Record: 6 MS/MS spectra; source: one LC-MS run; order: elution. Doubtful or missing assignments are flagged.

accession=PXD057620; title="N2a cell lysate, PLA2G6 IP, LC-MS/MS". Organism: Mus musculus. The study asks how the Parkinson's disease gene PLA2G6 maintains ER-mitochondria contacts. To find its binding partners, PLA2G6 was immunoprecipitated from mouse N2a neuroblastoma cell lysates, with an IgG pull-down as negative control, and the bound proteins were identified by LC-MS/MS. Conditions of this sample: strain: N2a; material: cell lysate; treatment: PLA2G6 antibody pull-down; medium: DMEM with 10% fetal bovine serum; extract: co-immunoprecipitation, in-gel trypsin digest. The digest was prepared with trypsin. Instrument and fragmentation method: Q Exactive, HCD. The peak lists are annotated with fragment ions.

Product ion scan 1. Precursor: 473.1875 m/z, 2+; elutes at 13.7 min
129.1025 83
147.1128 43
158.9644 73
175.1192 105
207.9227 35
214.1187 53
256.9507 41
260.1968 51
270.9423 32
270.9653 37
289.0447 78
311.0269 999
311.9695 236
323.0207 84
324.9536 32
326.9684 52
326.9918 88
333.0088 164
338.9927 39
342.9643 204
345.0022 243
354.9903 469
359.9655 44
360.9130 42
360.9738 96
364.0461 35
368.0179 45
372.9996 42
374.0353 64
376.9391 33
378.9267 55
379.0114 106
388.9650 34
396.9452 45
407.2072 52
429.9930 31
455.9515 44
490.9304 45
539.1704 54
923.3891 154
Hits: none found

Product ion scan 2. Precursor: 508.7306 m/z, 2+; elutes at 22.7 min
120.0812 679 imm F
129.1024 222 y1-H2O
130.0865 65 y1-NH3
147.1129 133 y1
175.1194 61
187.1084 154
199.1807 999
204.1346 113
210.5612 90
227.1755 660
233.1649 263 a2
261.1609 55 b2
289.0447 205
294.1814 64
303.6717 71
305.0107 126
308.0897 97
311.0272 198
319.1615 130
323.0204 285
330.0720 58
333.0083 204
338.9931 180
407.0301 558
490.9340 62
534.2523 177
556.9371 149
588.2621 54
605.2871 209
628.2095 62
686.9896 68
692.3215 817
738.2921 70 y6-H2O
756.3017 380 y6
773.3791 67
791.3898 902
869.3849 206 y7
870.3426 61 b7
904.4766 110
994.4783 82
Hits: {"FLEEEAEK with a sodium ion in place of a proton (+21.982 Da); the site is not settled": 0.40}

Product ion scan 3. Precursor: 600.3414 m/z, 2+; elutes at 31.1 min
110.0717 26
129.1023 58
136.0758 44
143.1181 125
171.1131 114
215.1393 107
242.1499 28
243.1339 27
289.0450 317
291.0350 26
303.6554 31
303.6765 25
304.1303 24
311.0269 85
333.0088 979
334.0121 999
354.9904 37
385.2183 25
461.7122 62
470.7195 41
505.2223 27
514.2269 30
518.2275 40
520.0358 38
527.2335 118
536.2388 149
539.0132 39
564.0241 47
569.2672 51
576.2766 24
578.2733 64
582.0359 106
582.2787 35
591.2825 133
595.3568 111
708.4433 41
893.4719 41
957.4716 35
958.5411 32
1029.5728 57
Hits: not identified

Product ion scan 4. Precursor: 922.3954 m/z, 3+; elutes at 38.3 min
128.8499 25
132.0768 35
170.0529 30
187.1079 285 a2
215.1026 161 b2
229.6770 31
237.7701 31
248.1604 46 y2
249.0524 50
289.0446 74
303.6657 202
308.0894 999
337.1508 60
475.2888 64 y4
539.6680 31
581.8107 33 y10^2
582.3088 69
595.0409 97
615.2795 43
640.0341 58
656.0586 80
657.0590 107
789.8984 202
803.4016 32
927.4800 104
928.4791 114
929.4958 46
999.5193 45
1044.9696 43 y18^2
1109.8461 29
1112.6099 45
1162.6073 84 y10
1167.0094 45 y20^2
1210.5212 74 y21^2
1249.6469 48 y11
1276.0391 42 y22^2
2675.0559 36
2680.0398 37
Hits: {"DVMSDETNNEETESPSQEFVNITK plus a sodium ion in place of a proton (+21.982 Da), site not determined": 0.40}

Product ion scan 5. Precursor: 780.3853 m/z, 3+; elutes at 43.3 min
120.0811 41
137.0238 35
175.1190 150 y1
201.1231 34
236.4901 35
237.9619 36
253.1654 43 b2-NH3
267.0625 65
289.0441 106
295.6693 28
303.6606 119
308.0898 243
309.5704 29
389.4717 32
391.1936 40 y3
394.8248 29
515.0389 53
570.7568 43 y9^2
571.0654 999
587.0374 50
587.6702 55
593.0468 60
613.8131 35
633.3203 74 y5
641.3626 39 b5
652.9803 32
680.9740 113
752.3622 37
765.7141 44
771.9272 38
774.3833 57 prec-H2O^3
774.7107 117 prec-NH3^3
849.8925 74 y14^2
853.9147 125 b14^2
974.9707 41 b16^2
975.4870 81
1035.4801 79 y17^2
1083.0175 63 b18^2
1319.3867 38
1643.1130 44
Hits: {"IRELETQISELQEDLESER plus a sodium ion in place of a proton (+21.982 Da), site not determined": 0.40}

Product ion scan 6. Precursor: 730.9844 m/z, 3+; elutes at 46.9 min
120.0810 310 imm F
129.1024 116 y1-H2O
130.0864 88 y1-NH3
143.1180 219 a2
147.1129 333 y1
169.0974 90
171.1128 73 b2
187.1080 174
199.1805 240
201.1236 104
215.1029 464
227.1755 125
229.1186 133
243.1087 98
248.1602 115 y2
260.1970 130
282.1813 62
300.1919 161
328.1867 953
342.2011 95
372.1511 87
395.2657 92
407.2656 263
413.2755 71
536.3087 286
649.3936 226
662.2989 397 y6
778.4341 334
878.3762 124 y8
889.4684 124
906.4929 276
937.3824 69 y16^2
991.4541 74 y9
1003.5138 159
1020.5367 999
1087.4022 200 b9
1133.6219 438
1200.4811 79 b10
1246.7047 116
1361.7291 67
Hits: {"GLFDEEMNEILTDPSDDTK with a sodium ion in place of a proton (+21.982 Da); the site is not settled": 0.40}